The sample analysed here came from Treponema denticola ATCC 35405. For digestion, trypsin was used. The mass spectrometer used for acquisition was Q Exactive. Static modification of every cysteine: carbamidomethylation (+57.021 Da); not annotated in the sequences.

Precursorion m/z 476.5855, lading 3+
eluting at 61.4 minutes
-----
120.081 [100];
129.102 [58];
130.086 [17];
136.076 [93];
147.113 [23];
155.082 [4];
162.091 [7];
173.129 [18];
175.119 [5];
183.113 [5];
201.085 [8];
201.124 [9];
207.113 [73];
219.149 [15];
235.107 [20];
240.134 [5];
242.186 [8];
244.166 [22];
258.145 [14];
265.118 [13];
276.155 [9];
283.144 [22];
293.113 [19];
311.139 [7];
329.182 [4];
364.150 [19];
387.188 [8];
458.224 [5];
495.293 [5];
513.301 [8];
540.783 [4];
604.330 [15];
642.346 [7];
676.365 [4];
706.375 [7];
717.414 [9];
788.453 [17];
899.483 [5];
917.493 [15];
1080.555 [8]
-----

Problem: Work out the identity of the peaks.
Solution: y1 +K at 147.11 | y2 +E at 276.16 | y5 +KAE at 604.33 | y6 +L at 717.41 | y7 +A at 788.45 | y8 +E at 917.49 | y9 +Y at 1080.56 | y9++ at 540.78 | b2 +IS at 201.12 | y1-H2O at 129.10 | y1-NH3 at 130.09 | y2-H2O at 258.15 | y3-H2O at 387.19 | y4-H2O at 458.22 | y8-H2O at 899.48 | b2-H2O at 183.11 | a2 at 173.13 | int. EA at 201.09 | int. SF-CO at 207.11 | int. SF at 235.11 | int. LK at 242.19 | int. YE-CO at 265.12 | int. FY-CO at 283.14 | int. YE at 293.11 | int. FY at 311.14 | int. KAE at 329.18 | int. YEA at 364.15 | immonium F at 120.08 | immonium Y at 136.08

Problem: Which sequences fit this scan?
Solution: ISFYEALKAEEK
Estimated probability: 99%
Other contenders: none

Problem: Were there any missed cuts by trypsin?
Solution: 1, located after K8.

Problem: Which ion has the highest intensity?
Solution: The annotation at m/z 120.081 is immonium F, which stands for the immonium ion of phenylalanine.

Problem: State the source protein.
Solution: Adenylosuccinate lyase, putative (TDE_1499, Q73MK9), residues 423 to 434.